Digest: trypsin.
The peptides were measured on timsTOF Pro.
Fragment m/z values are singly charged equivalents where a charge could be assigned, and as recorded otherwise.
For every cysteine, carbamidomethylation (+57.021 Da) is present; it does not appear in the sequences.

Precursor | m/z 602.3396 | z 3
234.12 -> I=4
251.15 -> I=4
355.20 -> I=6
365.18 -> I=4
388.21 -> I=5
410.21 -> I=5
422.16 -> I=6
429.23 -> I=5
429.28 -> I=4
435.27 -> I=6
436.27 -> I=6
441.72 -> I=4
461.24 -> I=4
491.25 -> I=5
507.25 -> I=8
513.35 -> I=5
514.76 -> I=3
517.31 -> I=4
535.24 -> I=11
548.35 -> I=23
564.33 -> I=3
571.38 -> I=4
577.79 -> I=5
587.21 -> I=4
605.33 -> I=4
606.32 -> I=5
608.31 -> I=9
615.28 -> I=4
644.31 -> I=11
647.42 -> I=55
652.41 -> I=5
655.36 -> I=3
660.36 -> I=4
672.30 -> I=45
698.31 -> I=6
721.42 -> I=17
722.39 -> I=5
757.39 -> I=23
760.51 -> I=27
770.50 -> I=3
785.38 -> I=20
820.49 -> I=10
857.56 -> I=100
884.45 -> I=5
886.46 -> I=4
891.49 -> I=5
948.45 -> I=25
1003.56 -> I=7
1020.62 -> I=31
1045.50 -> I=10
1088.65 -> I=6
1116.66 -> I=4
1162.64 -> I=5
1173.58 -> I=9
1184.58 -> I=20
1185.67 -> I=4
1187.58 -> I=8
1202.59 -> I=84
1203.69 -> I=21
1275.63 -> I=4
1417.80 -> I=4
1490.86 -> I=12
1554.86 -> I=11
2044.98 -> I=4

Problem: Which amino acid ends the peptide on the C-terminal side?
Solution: It is arginine (R).

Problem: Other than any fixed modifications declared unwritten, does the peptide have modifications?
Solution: Yes, it bears oxidation on M4.

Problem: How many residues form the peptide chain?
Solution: The peptide is 14 residues long.

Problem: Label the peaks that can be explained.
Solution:
m/z 435.27: y3
m/z 548.35: y4
m/z 647.42: y5
m/z 760.51: y6
m/z 857.56: y7
m/z 429.28: y7++
m/z 1020.62: y8
m/z 1417.80: y11
m/z 1554.86: y12
m/z 251.15: b2
m/z 388.21: b3
m/z 535.24: b4
m/z 672.30: b5
m/z 785.38: b6
m/z 948.45: b7
m/z 1045.50: b8
m/z 1490.86: y12-CH4SO
m/z 608.31: b5-CH4SO
m/z 884.45: b7-CH4SO
m/z 507.25: a4
m/z 644.31: a5
m/z 757.39: a6
m/z 422.16: int HHM[Oxidation]

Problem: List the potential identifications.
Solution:
1) LHHM[Oxidation]HIYPIVIFIR - 99%

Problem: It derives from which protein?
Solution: Disks large homolog 5 (Dlg5, E9Q9R9), residues 1830 to 1843.